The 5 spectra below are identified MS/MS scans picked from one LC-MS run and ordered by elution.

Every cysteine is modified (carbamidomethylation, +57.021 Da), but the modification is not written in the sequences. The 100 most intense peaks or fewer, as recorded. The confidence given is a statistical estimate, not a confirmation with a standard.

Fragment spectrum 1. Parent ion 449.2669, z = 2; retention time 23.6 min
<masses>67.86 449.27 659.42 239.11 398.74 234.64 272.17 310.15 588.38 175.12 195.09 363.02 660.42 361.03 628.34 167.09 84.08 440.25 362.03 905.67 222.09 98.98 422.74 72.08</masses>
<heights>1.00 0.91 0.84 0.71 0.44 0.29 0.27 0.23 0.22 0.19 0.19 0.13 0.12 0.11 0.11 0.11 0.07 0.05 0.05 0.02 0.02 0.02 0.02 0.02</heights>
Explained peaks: y1 +R at 175.12, y5 at 588.38, y6 +A at 659.42, y7++ +H at 398.74, b2 +TH at 239.11, b3 +A at 310.15, precursor++ at 449.27, imm. K-NH3 at 84.08
Putative peptide: THALATKR
Confidence: 0.95
Monoisotopic mass: 896.5192 Da
Explained intensity: 59%
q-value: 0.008
Protein match: Transcriptional regulator, LysR family (PP_4460, Q88EK2)

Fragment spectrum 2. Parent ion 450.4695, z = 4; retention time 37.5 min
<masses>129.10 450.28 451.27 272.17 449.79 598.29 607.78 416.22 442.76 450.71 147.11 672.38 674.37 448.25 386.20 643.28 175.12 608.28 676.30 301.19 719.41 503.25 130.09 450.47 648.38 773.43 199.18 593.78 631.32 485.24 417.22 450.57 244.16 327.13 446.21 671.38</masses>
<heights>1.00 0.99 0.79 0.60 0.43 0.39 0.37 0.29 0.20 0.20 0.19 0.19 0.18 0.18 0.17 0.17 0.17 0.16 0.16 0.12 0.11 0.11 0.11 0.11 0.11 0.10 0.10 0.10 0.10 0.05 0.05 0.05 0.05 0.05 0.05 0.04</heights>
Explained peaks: y1 +K at 147.11, y2 +P at 244.16, y3 +G at 301.19, y4 +F at 448.25, y11+++ at 386.20, b5 at 643.28, b11++ at 607.78, b12++ +H at 676.30, y1-H2O at 129.10, y1-NH3 at 130.09, precursor-NH3++++ at 446.21, precursor++++ at 450.47, b11++ isotope at 608.28
Putative peptide: RNEQDAGRDTAHFGPK
Confidence: 0.90
Monoisotopic mass: 1797.8507 Da
Explained intensity: 35%
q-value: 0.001
Protein match: NAD-specific glutamate dehydrogenase (gdhB, Q88L55)

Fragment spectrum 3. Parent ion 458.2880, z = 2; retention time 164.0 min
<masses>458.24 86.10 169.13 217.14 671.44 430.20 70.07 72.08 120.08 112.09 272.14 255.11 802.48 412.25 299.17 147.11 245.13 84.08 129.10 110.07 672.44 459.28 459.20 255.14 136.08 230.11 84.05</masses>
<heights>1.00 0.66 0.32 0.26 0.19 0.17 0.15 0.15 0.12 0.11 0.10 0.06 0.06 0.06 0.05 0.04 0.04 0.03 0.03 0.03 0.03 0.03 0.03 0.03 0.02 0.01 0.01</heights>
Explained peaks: y1 +K at 147.11, y6 at 671.44, y7 +M at 802.48, b2 +LM at 245.13, y1-H2O at 129.10, a2 at 217.14, internal-AIN at 299.17, internal-AINL at 412.25, imm. K-NH3 at 84.08, imm. L/I at 86.10, y6 isotope at 672.44
Putative peptide: LMAINLLK
Confidence: 0.90
Monoisotopic mass: 914.5623 Da
Explained intensity: 38%
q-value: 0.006
Protein match: Chemotaxis protein (PP_0802, Q88PP6)

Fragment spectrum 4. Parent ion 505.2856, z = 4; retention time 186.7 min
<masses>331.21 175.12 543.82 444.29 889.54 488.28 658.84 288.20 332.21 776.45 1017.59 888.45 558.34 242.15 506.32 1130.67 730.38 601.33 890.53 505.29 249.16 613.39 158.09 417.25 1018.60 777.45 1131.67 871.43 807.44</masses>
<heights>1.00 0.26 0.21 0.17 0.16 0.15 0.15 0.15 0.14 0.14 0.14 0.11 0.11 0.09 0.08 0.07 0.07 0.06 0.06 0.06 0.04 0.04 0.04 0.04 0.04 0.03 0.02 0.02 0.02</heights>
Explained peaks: y1 +R at 175.12, y3 +GV at 331.21, y4 +I at 444.29, y5 +N at 558.34, y7 +GD at 730.38, y9 +GT at 888.45, b3 +GAL at 242.15, b9 at 1017.59, b10 +I at 1130.67, y1-NH3 at 158.09, y9-NH3 at 871.43, precursor++++ at 505.29, internal-FVIG at 417.25, y3 isotope at 332.21, b9 isotope at 1018.60, b10 isotope at 1131.67
Putative peptide: GALYLRPFVIGTGDNIGVR
Confidence: 0.90
Monoisotopic mass: 2017.1109 Da
Explained intensity: 65%
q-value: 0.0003
Protein match: Branched-chain-amino-acid aminotransferase (ilvE, Q88H54)

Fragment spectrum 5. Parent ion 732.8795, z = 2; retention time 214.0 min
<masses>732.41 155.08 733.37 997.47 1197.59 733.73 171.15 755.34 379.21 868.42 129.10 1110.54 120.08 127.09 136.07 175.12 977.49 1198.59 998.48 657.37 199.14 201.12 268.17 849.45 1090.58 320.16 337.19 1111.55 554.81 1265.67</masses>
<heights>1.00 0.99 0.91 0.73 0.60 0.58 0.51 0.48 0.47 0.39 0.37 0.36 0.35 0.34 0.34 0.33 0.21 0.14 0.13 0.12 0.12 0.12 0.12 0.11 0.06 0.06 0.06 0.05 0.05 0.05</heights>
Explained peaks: y1 +R at 175.12, y3 +GF at 379.21, y6 +FND at 755.34, y7 +I at 868.42, y8 +E at 997.47, y9 +L at 1110.54, y10 +S at 1197.59, b2 +GP at 155.08, b3 +L at 268.17, b4-H2O at 337.19, a2 at 127.09, internal-LS at 201.12, imm. F at 120.08, y8 isotope at 998.48, y9 isotope at 1111.55, y10 isotope at 1198.59
Putative peptide: GPLSLEIFNDGFR
Confidence: 0.99
Monoisotopic mass: 1463.7409 Da
Explained intensity: 56%
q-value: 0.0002
Protein match: 3-dehydroshikimate dehydratase (quiC1, Q88JU3)

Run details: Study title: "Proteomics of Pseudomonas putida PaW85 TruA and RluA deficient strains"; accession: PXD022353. The sample is from Pseudomonas putida KT2440. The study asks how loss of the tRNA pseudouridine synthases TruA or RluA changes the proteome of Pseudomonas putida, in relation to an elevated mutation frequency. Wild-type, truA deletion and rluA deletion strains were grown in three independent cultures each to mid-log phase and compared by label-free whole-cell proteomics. Conditions of this sample: strain: PaW85 (KT2440 isogenic); material: whole cells; genotype: truA deletion; medium: M9 glucose + casamino acids; time: mid-log phase. Proteins were subjected to digestion with trypsin. Data acquired on LTQ Orbitrap XL.